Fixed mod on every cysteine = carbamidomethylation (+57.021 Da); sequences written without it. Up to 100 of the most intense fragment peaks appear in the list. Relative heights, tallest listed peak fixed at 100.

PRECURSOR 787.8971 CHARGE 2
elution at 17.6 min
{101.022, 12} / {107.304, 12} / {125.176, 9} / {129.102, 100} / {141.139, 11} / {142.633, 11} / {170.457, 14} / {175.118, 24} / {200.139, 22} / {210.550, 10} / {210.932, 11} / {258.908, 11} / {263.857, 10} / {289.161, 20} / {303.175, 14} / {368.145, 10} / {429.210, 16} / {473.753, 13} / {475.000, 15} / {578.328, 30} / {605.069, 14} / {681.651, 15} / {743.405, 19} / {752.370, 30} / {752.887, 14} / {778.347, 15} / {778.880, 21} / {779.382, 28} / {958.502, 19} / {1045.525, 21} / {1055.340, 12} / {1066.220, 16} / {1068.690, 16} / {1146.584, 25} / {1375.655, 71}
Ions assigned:
- y(1), 175.118
- y(2), 289.161
- y(6), 743.405
- y(8), 958.502
- y(9), 1045.525
- y(10), 1146.584
- y(13), 1375.655
- y(14)(2+), 752.370
- b(2), 200.139
- b(5), 429.210
- precursor-H2O(2+), 778.880
- precursor-NH3(2+), 779.382
Plausible peptides:
  AKGGDTSSQNQLVNR, high
Modifications: none
Monoisotopic mass: 1573.7808 Da
Error: -0.8 ppm
Matched intensity: 44%
Neutral mass: 1573.780 Da
Residues the ladder does not order: G3-D5, S8-Q9, N10-V13

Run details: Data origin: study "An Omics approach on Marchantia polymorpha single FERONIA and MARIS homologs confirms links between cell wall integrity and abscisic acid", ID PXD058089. Sample species: Marchantia polymorpha. Conditions of this sample: run type: fraction series; material: thallus with rhizoids; pooled conditions: Tak-1, Tak-2, Mpfer-1, Mpmri-1; extract: strong cation exchange fractionation; fraction: SCX fraction 7. enzyme=trypsin. Fragmentation by HCD; spectra measured on Q Exactive Plus.